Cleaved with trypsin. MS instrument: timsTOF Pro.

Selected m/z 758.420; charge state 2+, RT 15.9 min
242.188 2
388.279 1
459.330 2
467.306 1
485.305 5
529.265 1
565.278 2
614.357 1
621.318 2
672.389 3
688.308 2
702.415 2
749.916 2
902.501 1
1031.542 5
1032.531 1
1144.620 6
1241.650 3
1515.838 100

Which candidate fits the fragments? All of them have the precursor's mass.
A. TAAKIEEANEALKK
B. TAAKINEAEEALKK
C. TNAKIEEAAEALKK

Best fit: A
Matched b and y ions per candidate: 11 for A, 8 for B and 4 for C.

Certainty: 99%
Fragment annotation: 459.330 [y4]; 467.306 [b5-H2O]; 485.305 [b5]; 529.265 [b10²⁺]; 614.357 [b6]; 621.318 [b12²⁺]; 672.389 [y12²⁺]; 702.415 [y6]; 749.916 [precursor-NH3²⁺]; 902.501 [y8]; 1031.542 [y9]; 1144.620 [y10]; 1241.650 [b12]; 1515.838 [precursor]